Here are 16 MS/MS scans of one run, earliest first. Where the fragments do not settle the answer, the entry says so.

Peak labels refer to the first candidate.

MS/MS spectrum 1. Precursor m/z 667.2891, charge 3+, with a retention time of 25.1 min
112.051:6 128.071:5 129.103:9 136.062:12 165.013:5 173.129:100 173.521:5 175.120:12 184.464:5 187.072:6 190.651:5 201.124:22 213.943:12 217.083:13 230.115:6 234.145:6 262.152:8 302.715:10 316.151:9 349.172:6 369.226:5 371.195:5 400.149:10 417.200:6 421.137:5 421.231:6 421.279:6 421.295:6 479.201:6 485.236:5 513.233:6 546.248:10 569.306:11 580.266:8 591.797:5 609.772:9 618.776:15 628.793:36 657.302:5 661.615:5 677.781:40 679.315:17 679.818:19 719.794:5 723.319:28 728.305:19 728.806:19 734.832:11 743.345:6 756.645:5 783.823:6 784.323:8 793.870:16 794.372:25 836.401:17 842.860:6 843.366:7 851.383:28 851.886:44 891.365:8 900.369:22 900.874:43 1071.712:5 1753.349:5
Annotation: 175.120 y1 +R, 262.152 y2 +S, 479.201 y8^2, 677.781 y13^2, 728.305 y14^2 +T, 842.860 y16^2 +TQ, 900.369 y17^2 +D, 201.124 b2 +SI, 316.151 b3 +D, 417.200 b4 +T, 628.793 b13^2, 580.266 y12-H3PO4^2, 679.315 y14-H3PO4^2, 719.794 y14-NH3^2, 783.823 y15-NH3^2, 793.870 y16-H3PO4^2, 851.383 y17-H3PO4^2, 891.365 y17-H2O^2, 173.129 a2, 661.615 p-NH3^3, 187.072 int. AD, 217.083 int. DT, 230.115 int. TQ, 679.818 y14-H3PO4^2 isotope, 728.806 y14^2 isotope, 784.323 y15-NH3^2 isotope, 794.372 y16-H3PO4^2 isotope, 843.366 y16^2 isotope, 851.886 y17-H3PO4^2 isotope, 900.874 y17^2 isotope
Best hit: SIDTQTPGGADRGS(+79.97)NNSSR [tentative, 55%]; else SIDTQTPGGADRGSNNS(+79.97)SR [tentative, 40%]
The peaks do not settle the modification site.
From protein: Protein FAM117B (FAM117B, Q6P1L5)

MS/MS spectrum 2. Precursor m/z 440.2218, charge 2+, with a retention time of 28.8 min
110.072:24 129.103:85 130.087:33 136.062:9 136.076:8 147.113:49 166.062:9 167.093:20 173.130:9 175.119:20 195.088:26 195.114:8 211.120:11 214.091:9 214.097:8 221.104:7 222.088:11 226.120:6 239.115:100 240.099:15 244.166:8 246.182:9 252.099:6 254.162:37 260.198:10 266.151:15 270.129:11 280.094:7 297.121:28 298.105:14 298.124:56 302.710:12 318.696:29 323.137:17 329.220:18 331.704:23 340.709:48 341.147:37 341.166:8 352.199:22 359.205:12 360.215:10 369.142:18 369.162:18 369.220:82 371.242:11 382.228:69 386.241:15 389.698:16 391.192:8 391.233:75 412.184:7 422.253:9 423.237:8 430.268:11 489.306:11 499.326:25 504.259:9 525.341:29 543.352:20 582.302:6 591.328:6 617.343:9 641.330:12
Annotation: 147.113 y1 +K, 260.198 y2 +L, 641.330 y5 +LTS(+79.97), 389.698 y6^2 +H, 239.115 b2 +TH, 352.199 b3 +L, 129.103 y1-H2O, 130.087 y1-NH3, 329.220 y3-H3PO4, 430.268 y4-H3PO4, 543.352 y5-H3PO4, 340.709 y6-H3PO4^2, 221.104 b2-H2O, 211.120 a2, 391.233 p-H3PO4^2, 110.072 immonium H
Best hit: THLTS(+79.97)LK [leaning, 70%]; else THLT(+79.97)SLK [doubtful, 25%]
The peaks do not settle the modification site.
From protein: Translin (TSN, Q15631)

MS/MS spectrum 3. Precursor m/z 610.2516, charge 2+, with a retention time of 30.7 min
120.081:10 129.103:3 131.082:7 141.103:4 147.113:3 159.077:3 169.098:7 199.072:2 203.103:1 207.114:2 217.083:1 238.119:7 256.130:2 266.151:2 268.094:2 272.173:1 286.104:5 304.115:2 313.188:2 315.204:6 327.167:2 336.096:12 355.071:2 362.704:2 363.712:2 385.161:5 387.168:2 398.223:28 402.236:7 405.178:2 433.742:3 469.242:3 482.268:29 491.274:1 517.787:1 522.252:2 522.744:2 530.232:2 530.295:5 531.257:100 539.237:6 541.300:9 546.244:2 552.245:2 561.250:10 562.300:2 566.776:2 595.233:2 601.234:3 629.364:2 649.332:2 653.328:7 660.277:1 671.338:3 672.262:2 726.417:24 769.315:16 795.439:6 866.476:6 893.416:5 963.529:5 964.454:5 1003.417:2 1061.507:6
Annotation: 203.103 y2 +PS, 672.262 y6, 769.315 y7 +P, 385.161 y7^2, 1003.417 y9 +SF, 217.083 b2 +ES, 304.115 b3 +S, 671.338 y7-H3PO4, 199.072 b2-H2O, 286.104 b3-H2O, 120.081 immonium F
Best hit: ESSFPSKSS(+79.97)PS [fairly confident, 90%]; else ESSFPSKS(+79.97)SPS [doubtful, 5%]
The peaks do not settle the modification site.
PTMs: phosphorylation on S9
Cleavages seen: 5 of 10
From protein: Sodium-driven chloride bicarbonate exchanger (SLC4A10, Q6U841)

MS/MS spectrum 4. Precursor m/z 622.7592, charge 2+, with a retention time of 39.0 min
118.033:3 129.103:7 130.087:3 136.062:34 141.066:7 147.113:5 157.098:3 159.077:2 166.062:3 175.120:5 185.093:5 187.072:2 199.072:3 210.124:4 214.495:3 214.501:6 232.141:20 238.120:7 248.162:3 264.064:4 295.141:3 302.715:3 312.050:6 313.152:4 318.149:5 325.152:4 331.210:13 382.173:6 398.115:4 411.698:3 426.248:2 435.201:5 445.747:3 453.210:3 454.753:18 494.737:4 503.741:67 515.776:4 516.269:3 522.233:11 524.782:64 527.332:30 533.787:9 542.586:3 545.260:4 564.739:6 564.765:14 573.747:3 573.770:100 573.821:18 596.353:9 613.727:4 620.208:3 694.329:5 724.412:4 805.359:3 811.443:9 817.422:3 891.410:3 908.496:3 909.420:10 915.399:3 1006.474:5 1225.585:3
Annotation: 175.120 y1 +R, 232.141 y2 +G, 331.210 y3 +V, 527.332 y5 +PV, 694.329 y6 +S(+79.97), 411.698 y7^2 +Q, 909.420 y8 +S, 1006.474 y9 +P, 503.741 y9^2, 596.353 y6-H3PO4, 724.412 y7-H3PO4, 805.359 y7-NH3, 811.443 y8-H3PO4, 891.410 y8-H2O, 908.496 y9-H3PO4, 454.753 y9-H3PO4^2, 494.737 y9-H2O^2, 545.260 y10-H3PO4^2, 141.066 b2-H3PO4, 238.120 b3-H3PO4, 325.152 b4-H3PO4, 453.210 b5-H3PO4, 620.208 b6-H3PO4, 915.399 b9-H3PO4, 573.770 p-H3PO4^2, 129.103 int. VG-CO, 157.098 int. VG, 185.093 int. PS, 295.141 int. PSQ-H2O, 313.152 int. PSQ
Best hit: GT(+79.97)PSQS(+79.97)PVVGR [confident, 99%]
PTMs: phosphorylation on T2 and phosphorylation on S6
Cleavages seen: 8 of 10
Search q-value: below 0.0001
From protein: Arf-GAP domain and FG repeat-containing protein 1 (AGFG1, P52594)

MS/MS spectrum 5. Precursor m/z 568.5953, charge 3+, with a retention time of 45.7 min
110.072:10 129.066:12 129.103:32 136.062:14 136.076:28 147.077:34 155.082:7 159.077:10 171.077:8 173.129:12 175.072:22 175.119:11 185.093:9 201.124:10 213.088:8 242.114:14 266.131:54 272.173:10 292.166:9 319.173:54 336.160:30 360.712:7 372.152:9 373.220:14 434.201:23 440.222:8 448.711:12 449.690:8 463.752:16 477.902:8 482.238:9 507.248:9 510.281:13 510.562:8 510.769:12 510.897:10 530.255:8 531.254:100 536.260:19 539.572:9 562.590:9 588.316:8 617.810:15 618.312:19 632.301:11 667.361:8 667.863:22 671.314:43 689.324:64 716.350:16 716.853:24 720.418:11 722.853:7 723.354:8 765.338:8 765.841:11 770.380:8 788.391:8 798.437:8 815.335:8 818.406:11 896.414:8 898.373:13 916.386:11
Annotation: 175.119 y1 +R, 319.173 y3 +SG, 434.201 y4 +D, 531.254 y5 +P, 266.131 y5^2, 632.301 y6 +T, 689.324 y7 +G, 788.391 y8 +V, 292.166 b2 +YK, 815.335 b6, 916.386 b7 +T, 765.338 b14^2, 671.314 y7-H2O, 336.160 y7-H2O^2, 770.380 y8-H2O, 588.316 b5-H3PO4, 818.406 b7-H3PO4, 898.373 b7-H2O, 449.690 b7-H2O^2, 716.350 b14-H3PO4^2, 562.590 p-H2O^3, 159.077 int. GT, 173.129 int. TV-CO, 185.093 int. PD-CO, 201.124 int. TV, 213.088 int. PD, 136.076 immonium Y, 716.853 b14-H3PO4^2 isotope, 765.841 b14^2 isotope
Best hit: YKNS(+79.97)LETVGTPDSGR [confident, 99%]
PTMs: phosphorylation on S4
Cleavages seen: 9 of 14
From protein: Synaptotagmin-7 (SYT7, O43581)

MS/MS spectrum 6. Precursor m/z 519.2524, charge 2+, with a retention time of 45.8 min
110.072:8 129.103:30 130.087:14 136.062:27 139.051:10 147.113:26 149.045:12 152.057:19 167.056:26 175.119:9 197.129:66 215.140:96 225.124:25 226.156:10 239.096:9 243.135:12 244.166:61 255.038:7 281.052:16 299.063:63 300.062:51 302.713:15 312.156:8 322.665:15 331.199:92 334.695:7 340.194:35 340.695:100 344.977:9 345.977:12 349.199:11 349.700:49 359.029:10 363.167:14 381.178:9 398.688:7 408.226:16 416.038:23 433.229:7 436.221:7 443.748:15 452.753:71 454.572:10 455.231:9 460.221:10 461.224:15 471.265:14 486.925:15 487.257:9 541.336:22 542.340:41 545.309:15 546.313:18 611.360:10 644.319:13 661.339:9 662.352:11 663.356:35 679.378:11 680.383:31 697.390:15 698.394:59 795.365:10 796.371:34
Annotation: 147.113 y1 +K, 244.166 y2 +P, 331.199 y3 +S, 541.336 y5 +PI, 795.365 y7 +SS(+79.97), 243.135 b2 +EL, 129.103 y1-H2O, 130.087 y1-NH3, 226.156 y2-H2O, 697.390 y7-H3PO4, 349.199 y7-H3PO4^2, 225.124 b2-H2O, 312.156 b3-H2O, 215.140 a2
Best hit: ELSS(+79.97)PISPK [leaning, 65%]; else ELS(+79.97)SPISPK [doubtful, 35%]
The peaks do not settle the modification site.
From protein: Microtubule-associated protein 1A (MAP1A, P78559)

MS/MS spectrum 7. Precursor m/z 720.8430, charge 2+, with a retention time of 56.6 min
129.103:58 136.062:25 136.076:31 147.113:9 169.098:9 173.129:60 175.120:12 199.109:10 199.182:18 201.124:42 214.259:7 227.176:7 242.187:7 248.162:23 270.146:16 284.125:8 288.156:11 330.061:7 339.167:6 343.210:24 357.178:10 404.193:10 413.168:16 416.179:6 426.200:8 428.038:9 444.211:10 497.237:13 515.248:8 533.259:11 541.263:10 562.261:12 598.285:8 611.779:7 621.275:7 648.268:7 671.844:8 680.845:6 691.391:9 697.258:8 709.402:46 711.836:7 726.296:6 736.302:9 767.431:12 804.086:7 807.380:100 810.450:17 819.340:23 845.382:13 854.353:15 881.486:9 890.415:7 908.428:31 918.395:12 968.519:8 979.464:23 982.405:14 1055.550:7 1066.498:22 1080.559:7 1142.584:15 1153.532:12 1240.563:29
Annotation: 175.120 y1 +R, 343.210 y3 +PA, 807.380 y7, 404.193 y7^2, 908.428 y8 +T, 979.464 y9 +A, 1066.498 y10 +S, 1153.532 y11 +S, 1240.563 y12 +S, 201.124 b2 +SL, 288.156 b3 +S, 533.259 b6 +SSA, 709.402 y7-H3PO4, 810.450 y8-H3PO4, 890.415 y8-H2O, 881.486 y9-H3PO4, 968.519 y10-H3PO4, 1055.550 y11-H3PO4, 1142.584 y12-H3PO4, 611.779 y12-H2O^2, 270.146 b3-H2O, 357.178 b4-H2O, 444.211 b5-H2O, 515.248 b6-H2O, 173.129 a2, 711.836 p-H2O^2, 169.098 int. PA, 199.109 int. TP
Best hit: SLSSSATPLSS(+79.97)PAR [fairly confident, 85%]; else SLSSSATPLS(+79.97)SPAR [doubtful, 15%]
The peaks do not settle the modification site.
PTMs: phosphorylation on S11
Cleavages seen: 8 of 13
From protein: Proline-rich protein 36 (PRR36, Q9H6K5)

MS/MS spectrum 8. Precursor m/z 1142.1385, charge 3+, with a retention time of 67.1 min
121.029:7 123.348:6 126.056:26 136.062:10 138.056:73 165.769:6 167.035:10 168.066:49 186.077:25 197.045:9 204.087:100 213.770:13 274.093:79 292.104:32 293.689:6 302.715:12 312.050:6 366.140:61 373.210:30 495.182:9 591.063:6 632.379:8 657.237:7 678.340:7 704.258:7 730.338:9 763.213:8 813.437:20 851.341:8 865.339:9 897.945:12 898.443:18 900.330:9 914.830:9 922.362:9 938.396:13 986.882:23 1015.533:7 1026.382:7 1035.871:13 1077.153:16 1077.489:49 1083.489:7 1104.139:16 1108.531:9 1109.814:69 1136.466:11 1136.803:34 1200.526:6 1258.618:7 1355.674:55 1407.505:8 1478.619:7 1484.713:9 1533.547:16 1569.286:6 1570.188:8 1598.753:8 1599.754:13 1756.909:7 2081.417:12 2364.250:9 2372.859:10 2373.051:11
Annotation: 373.210 y3 +PEK, 813.437 y7, 1015.533 y9 +TT, 1258.618 y11 +NE, 1355.674 y12 +P, 678.340 y12^2, 1484.713 y13 +E, 1598.753 y14 +N, 897.945 y16^2 +PV, 1200.526 y21^2, 1026.382 b17-H2O^2, 1136.466 p-NH3^3, 898.443 y16^2 isotope, 1136.803 p-NH3^3 isotope, 1599.754 y14 isotope
Best hit: T(+79.97)EDERVTNHEDGS(+79.97)PVNEPNETTPLTEPEK [leaning, 75%]; else T(+79.97)EDERVT(+79.97)NHEDGSPVNEPNETTPLTEPEK [doubtful, 10%]; else TEDERVT(+79.97)NHEDGS(+79.97)PVNEPNETTPLTEPEK [doubtful, 5%]
The peaks do not settle the modification site.
From protein: Neural cell adhesion molecule 2 (NCAM2, O15394)

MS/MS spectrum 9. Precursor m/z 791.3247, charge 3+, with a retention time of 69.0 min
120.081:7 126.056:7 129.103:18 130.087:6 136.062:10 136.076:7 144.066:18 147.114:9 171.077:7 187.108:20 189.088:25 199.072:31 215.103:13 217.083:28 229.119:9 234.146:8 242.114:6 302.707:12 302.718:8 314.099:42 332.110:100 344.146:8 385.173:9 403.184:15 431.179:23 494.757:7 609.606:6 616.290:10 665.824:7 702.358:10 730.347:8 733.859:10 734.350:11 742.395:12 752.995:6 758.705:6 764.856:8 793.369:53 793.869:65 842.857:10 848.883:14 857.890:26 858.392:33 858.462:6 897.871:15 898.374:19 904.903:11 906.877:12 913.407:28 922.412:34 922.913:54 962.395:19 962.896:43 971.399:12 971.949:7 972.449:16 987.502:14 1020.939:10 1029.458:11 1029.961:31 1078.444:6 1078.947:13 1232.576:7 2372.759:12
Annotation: 147.114 y1 +K, 234.146 y2 +S, 702.358 y6, 858.462 y7 +R, 987.502 y8 +E, 616.290 y10^2 +ED, 665.824 y11^2 +V, 730.347 y12^2 +E, 906.877 y15^2 +EGS(+79.97), 971.399 y16^2 +E, 1020.939 y17^2 +V, 1078.444 y18^2 +D, 217.083 b2 +DT, 332.110 b3 +D, 431.179 b4 +V, 129.103 y1-H2O, 130.087 y1-NH3, 764.856 y13-H3PO4^2, 793.369 y14-H3PO4^2, 857.890 y15-H3PO4^2, 897.871 y15-H2O^2, 922.412 y16-H3PO4^2, 962.395 y16-H2O^2, 971.949 y17-H3PO4^2, 1029.458 y18-H3PO4^2, 199.072 b2-H2O, 314.099 b3-H2O, 189.088 a2, 403.184 a4, 187.108 int. DV-CO, 215.103 int. DV, 229.119 int. VE, 344.146 int. DVE, 793.869 y14-H3PO4^2 isotope, 858.392 y15-H3PO4^2 isotope, 898.374 y15-H2O^2 isotope, 922.913 y16-H3PO4^2 isotope, 972.449 y17-H3PO4^2 isotope, 1078.947 y18^2 isotope
Best hit: DTDVEEGS(+79.97)EVEDERPAWNSK [confident, 99%]
PTMs: phosphorylation on S8
Cleavages seen: 12 of 19
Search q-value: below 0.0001
From protein: Sodium-dependent neutral amino acid transporter B(0)AT2 (SLC6A15, Q9H2J7)

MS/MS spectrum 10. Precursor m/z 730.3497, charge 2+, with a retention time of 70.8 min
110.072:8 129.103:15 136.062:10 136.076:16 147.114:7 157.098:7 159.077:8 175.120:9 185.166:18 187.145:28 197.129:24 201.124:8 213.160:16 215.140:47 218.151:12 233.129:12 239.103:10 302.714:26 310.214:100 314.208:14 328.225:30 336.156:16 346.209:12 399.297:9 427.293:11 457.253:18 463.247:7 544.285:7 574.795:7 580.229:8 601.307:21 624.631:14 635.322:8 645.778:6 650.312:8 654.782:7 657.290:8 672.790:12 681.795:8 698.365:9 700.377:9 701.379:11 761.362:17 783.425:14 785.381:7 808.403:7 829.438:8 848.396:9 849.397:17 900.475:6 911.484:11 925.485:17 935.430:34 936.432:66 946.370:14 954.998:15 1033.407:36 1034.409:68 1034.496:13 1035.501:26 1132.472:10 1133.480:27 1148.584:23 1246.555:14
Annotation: 147.114 y1 +K, 218.151 y2 +A, 346.209 y4 +GA, 635.322 y7 +GTM, 946.370 y10 +SGS(+79.97), 1033.407 y11 +S, 1132.472 y12 +V, 215.140 b2 +IT, 328.225 b3 +L, 427.293 b4 +V, 129.103 y1-H2O, 201.124 y2-NH3, 761.362 y9-H3PO4, 848.396 y10-H3PO4, 935.430 y11-H3PO4, 1034.496 y12-H3PO4, 197.129 b2-H2O, 310.214 b3-H2O, 187.145 a2, 399.297 a4, 314.208 int. TLV
Best hit: ITLVSSGS(+79.97)GTMGAAK [fairly confident, 85%]; else ITLVSS(+79.97)GSGTMGAAK [doubtful, 10%]
The peaks do not settle the modification site.
PTMs: phosphorylation on S8
Cleavages seen: 8 of 14
From protein: Flotillin-1 (FLOT1, O75955)

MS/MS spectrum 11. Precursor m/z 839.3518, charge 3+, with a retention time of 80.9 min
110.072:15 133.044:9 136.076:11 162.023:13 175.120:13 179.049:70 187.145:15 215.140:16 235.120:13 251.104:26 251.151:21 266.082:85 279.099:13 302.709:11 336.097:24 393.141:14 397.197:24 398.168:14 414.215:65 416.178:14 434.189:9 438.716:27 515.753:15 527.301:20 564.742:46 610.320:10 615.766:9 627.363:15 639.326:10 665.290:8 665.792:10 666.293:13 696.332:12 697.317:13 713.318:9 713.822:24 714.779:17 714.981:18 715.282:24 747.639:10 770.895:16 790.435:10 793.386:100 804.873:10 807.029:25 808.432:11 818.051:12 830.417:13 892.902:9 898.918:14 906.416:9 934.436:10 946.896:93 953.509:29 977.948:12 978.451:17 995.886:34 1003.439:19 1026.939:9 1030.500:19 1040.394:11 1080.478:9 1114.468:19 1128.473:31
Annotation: 179.049 y1 +C(+57.02), 266.082 y2 +S, 1114.468 y10, 215.140 b2 +TL, 1040.394 b10-H2O, 187.145 a2, 110.072 immonium H, 133.044 immonium C(cam)
Best hit: TLS(+79.97)QSSESGTLSSGPPGHTMEVSC(+57.02) [doubtful, 15%]; else TLSQS(+79.97)SESGTLSSGPPGHTMEVSC(+57.02) [doubtful, 15%]; else TLSQSS(+79.97)ESGTLSSGPPGHTMEVSC(+57.02) [doubtful, 10%]; else TLSQSSESGTLS(+79.97)SGPPGHTMEVSC(+57.02) [doubtful, 5%]
The peaks do not settle the modification site.

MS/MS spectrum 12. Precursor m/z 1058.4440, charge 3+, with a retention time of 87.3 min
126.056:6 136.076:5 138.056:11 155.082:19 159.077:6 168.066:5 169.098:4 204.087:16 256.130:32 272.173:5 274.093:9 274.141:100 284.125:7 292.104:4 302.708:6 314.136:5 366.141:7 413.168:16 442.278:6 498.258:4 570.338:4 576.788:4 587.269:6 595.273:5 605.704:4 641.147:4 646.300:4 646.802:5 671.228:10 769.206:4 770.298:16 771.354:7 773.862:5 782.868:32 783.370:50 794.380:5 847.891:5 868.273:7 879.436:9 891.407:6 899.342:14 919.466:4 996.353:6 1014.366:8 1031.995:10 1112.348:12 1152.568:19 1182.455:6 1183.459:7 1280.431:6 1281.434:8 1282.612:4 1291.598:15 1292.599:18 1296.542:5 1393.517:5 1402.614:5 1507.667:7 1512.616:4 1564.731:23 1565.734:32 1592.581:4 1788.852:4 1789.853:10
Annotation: 274.141 y3 +PGT, 587.269 y6 +PSE, 771.354 y8 +PS, 1152.568 y11 +PQR, 576.788 y11^2, 1564.731 y15, 782.868 y15^2, 641.147 b6, 769.206 b7 +Q, 868.273 b8 +V, 1112.348 b10 +ED, 1280.431 b12 +PA, 1393.517 b13 +L, 159.077 y2-H2O, 256.130 y3-H2O, 773.862 y15-H2O^2, 671.228 b7-H3PO4, 770.298 b8-H3PO4, 899.342 b9-H3PO4, 1014.366 b10-H3PO4, 1182.455 b12-H3PO4, 1592.581 b15-NH3, 155.082 int. PG, 169.098 int. PA, 284.125 int. DPA, 314.136 int. SEP, 413.168 int. EDPA, 498.258 int. PALSE, 595.273 int. PSPSEP, 783.370 y15^2 isotope, 1183.459 b12-H3PO4 isotope, 1281.434 b12 isotope, 1565.734 y15 isotope
Best hit: DGGS(+79.97)EDQVEDPALSEPGEEPQRPSPSEPGT [fairly confident, 90%]
PTMs: phosphorylation on S4
Cleavages seen: 11 of 29
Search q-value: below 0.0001
From protein: Protein phosphatase 1 regulatory subunit 1B (PPP1R1B, Q9UD71)

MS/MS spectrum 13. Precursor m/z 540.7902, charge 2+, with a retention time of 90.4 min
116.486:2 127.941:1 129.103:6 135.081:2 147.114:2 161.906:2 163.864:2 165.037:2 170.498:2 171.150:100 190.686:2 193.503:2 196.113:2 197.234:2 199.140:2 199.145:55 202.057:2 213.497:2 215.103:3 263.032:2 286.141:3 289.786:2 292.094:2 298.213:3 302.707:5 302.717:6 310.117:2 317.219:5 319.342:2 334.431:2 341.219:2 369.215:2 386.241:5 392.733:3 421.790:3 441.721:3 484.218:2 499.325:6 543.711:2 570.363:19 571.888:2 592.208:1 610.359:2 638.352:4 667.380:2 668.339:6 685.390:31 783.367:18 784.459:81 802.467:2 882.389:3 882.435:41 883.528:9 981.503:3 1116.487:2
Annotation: 147.114 y1 +K, 317.219 y3 +GL, 484.218 y4 +S(+79.97), 668.339 y6 +AL, 783.367 y7 +D, 882.435 y8 +V, 441.721 y8^2, 981.503 y9 +V, 199.145 b2 +VV, 298.213 b3 +V, 129.103 y1-H2O, 386.241 y4-H3PO4, 499.325 y5-H3PO4, 570.363 y6-H3PO4, 685.390 y7-H3PO4, 784.459 y8-H3PO4, 392.733 y8-H3PO4^2, 883.528 y9-H3PO4, 171.150 a2, 215.103 int. VD, 286.141 int. VDA
Best hit: VVVDALS(+79.97)GLK [confident, 99%]
PTMs: phosphorylation on S7
Cleavages seen: 7 of 9
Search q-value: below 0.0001
From protein: Creatine kinase U-type, mitochondrial (CKMT1A, P12532)

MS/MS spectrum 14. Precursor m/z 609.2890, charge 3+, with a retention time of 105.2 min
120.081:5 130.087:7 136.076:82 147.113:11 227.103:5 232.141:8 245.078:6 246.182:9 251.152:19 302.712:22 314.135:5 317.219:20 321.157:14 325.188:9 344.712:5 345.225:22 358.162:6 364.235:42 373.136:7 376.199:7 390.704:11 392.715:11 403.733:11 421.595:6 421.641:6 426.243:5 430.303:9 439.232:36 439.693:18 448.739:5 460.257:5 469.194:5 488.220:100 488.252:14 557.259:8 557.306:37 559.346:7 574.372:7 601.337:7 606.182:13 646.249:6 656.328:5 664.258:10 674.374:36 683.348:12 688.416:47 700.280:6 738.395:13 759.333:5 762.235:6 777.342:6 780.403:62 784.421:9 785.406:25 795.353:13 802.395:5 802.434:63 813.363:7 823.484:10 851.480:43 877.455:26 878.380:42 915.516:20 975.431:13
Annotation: 147.113 y1 +K, 246.182 y2 +V, 317.219 y3 +A, 430.303 y4 +I, 559.346 y5 +E, 674.374 y6 +D, 802.434 y7 +Q, 915.516 y8 +I, 130.087 y1-NH3, 784.421 y7-H2O, 785.406 y7-NH3, 392.715 y7-H2O^2, 606.182 b5-H2O, 700.280 b7-H3PO4, 813.363 b8-H3PO4, 314.135 int. PES, 358.162 int. DEI, 373.136 int. QDE
Best hit: ETS(+79.97)PESSLIQDEIAVK [leaning, 80%]; else ET(+79.97)SPESSLIQDEIAVK [doubtful, 15%]
The peaks do not settle the modification site.
From protein: Microtubule-associated protein 2 (MAP2, P11137)

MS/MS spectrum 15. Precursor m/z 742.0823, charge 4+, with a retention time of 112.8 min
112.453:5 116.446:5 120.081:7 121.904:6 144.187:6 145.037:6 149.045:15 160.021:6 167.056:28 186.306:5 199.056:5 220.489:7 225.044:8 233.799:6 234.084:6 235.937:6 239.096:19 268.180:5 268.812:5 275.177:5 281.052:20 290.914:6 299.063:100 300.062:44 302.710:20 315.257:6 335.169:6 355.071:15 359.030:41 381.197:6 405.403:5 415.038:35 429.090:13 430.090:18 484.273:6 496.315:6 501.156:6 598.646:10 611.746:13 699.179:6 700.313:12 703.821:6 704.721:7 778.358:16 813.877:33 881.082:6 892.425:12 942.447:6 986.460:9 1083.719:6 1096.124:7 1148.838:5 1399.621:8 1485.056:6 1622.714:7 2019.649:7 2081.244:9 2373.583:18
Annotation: 1399.621 y13, 700.313 y13^2, 778.358 y15^2 +GV, 813.877 y16^2 +A, 942.447 y19^2 +TGV, 120.081 immonium F
Best hit: QS(+79.97)PVAMETASTGVAGVSSAMDHTFSTTSK [tentative, 50%]

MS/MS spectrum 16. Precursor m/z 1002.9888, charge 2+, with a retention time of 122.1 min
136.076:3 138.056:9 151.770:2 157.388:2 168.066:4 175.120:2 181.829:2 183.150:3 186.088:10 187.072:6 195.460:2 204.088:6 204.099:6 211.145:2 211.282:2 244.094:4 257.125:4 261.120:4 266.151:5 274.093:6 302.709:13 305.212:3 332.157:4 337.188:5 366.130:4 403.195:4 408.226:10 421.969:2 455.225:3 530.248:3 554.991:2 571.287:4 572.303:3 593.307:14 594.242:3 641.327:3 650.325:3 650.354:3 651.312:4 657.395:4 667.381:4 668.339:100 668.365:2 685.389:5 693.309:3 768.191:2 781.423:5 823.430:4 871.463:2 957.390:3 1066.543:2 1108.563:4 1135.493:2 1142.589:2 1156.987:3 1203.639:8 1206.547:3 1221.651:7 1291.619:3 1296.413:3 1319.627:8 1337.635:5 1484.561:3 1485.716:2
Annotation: 204.099 y2 +QG, 261.120 y3 +G, 332.157 y4 +A, 403.195 y5 +A, 571.287 y7 +PA, 668.339 y8 +P, 781.423 y9 +L, 572.303 b6, 685.389 b7 +L, 1337.635 b13, 186.088 y2-H2O, 187.072 y2-NH3, 244.094 y3-NH3, 651.312 y8-NH3, 667.381 b7-H2O, 668.365 b7-NH3, 1206.547 b12-H2O, 1319.627 b13-H2O, 657.395 a7, 183.150 int. LP-CO, 211.145 int. LP, 257.125 int. AGQ, 266.151 int. PPA, 337.188 int. PPAA, 408.226 int. PPAAA
Best hit: VSLSNALSS(+79.97)PTSLPPAAAGQG [leaning, 80%]; else VSLSNALS(+79.97)SPTSLPPAAAGQG [doubtful, 15%]
The peaks do not settle the modification site.

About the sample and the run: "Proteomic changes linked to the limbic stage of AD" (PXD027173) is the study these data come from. Derived from Homo sapiens. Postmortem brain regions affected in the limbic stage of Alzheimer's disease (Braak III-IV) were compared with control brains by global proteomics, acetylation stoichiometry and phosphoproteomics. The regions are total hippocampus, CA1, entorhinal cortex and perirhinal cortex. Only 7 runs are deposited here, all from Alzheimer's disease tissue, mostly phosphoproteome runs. Sample conditions: material: brain tissue, perirhinal cortex; clinical group: Alzheimer's disease (Braak stage III-IV); extract: Fe(III)-IMAC phosphopeptide enrichment. Proteins were subjected to digestion with trypsin. The instrument in this experiment was Q Exactive HF; ions were fragmented by HCD.